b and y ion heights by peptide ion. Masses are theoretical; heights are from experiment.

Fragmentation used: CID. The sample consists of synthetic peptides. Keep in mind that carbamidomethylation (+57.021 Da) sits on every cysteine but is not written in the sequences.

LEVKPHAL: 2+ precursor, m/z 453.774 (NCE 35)
132.102 ... 1.00 <y1+>
203.139 ... 10.00 <y2+>
235.652 ... 4.00 <b4++>
243.134 ... 70.02 <b2+>
332.711 ... 35.01 <y6++>
340.198 ... 4.00 <y3+>
342.202 ... 8.00 <b3+>
352.708 ... 7.00 <b6++>
388.227 ... 52.98 <b7++>
397.232 ... 54.00 <y7++>
437.251 ... 30.00 <y4+>
565.346 ... 24.00 <y5+>
664.414 ... 100.00 <y6+>
704.409 ... 23.00 <b6+>
775.446 ... 3.00 <b7+>
793.457 ... 10.00 <y7+>

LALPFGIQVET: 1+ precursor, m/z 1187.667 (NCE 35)
476.235 ... 2.00 <y4+>
542.334 ... 1.00 <b5+>
599.355 ... 13.00 <b6+>
646.341 ... 1.00 <y6+>
712.439 ... 22.00 <b7+>
840.498 ... 22.00 <b8+>
890.462 ... 100.00 <y8+>
939.566 ... 75.00 <b9+>
1003.546 ... 42.99 <y9+>
1068.609 ... 64.01 <b10+>

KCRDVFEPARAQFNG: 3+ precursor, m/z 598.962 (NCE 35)
190.082 ... 1.64 <y2+>
280.634 ... 4.92 <b4++>
330.168 ... 3.28 <b5++>
337.151 ... 3.28 <y3+>
403.703 ... 14.76 <b6++>
430.722 ... 32.79 <y8++>
445.234 ... 11.48 <b3+>
468.224 ... 100.00 <b7++>
495.244 ... 3.28 <y9++>
516.750 ... 4.92 <b8++>
536.246 ... 19.68 <y5+>
552.269 ... 11.48 <b9++>
560.261 ... 19.68 <b4+>
568.778 ... 34.43 <y10++>
630.319 ... 6.56 <b10++>
659.329 ... 6.56 <b5+>
665.838 ... 4.92 <b11++>
675.826 ... 1.64 <y12++>
692.347 ... 4.92 <y6+>
729.867 ... 49.20 <b12++>
753.876 ... 1.64 <y13++>
763.385 ... 4.92 <y7+>
803.401 ... 36.07 <b13++>
806.398 ... 6.56 <b6+>
833.891 ... 40.99 <y14++>
860.437 ... 68.86 <y8+>
935.440 ... 27.88 <b7+>
989.480 ... 6.56 <y9+>